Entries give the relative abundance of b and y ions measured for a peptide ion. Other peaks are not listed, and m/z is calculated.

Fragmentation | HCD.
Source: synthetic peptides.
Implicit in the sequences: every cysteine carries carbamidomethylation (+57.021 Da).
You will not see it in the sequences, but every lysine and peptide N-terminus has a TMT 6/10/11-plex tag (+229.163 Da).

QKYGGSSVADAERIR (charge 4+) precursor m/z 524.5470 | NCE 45
175.119:43.0 = y(1)
222.656:18.0 = y(3)^2
287.177:2.0 = y(4)^2
288.203:14.0 = y(2)
322.696:100.0 = y(5)^2
358.247:18.0 = b(2)^2
380.209:4.0 = y(6)^2
415.728:3.0 = y(7)^2
439.779:7.0 = b(3)^2
444.304:5.0 = y(3)
465.262:2.0 = y(8)^2
468.289:8.0 = b(4)^2
496.800:18.0 = b(5)^2
508.778:2.0 = y(9)^2
540.316:30.0 = b(6)^2
552.294:1.0 = y(10)^2
573.347:2.0 = y(4)
579.986:2.0 = y(14)^3
580.805:1.0 = y(11)^2
583.832:35.0 = b(7)^2
609.315:5.0 = y(12)^2
633.366:7.0 = b(8)^2
641.023:2.0 = b(14)^3
644.384:12.0 = y(5)
668.885:3.0 = b(9)^2
690.847:3.0 = y(13)^2
726.398:10.0 = b(10)^2
759.411:3.0 = y(6)
826.438:2.0 = b(12)^2
830.448:5.0 = y(7)
869.476:2.0 = y(14)^2

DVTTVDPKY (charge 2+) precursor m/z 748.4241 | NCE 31
345.197:12.0 = b(1)
444.266:9.0 = b(2)
539.339:2.0 = y(2)
545.313:6.0 = b(3)
636.392:100.0 = y(3)
646.361:7.0 = b(4)
657.887:9.0 = b(8)^2
745.429:6.0 = b(5)
751.419:6.0 = y(4)
850.487:2.0 = y(5)
860.456:61.0 = b(6)
951.535:2.0 = y(6)
1052.583:3.0 = y(7)
1151.651:2.0 = y(8)

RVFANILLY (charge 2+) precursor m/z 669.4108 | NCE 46
182.081:8.0 = y(1)
295.165:3.0 = y(2)
352.226:7.0 = b(4)^2
386.271:9.0 = b(1)
409.248:61.0 = b(5)^2
465.790:4.0 = b(6)^2
485.340:5.0 = b(2)
632.408:6.0 = b(3)
703.445:13.0 = b(4)
817.488:100.0 = b(5)
930.572:7.0 = b(6)
1043.656:2.0 = b(7)

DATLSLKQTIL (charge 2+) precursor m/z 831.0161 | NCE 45
245.186:2.0 = y(2)
345.197:100.0 = b(1)
416.234:49.0 = b(2)
517.282:71.0 = b(3)
594.374:34.0 = b(7)^2
630.366:48.0 = b(4)
658.403:29.0 = b(8)^2
708.927:11.0 = b(9)^2
717.398:60.0 = b(5)
765.469:3.0 = b(10)^2
830.482:18.0 = b(6)
944.634:4.0 = y(6)

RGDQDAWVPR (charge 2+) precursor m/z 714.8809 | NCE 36
175.119:19.0 = y(1)
272.172:35.0 = y(2)
371.240:6.0 = y(3)
386.271:16.0 = b(1)
401.206:14.0 = b(5)^2
436.725:14.0 = b(6)^2
443.293:2.0 = b(2)
529.764:33.0 = b(7)^2
557.319:5.0 = y(4)
558.320:36.0 = b(3)
579.299:21.0 = b(8)^2
628.357:100.0 = y(5)
686.378:5.0 = b(4)
743.383:3.0 = y(6)
801.405:73.0 = b(5)
871.442:35.0 = y(7)
872.442:26.0 = b(6)
986.469:3.0 = y(8)
1043.490:24.0 = y(9)
1058.522:24.0 = b(7)
1157.590:21.0 = b(8)
1254.643:11.0 = b(9)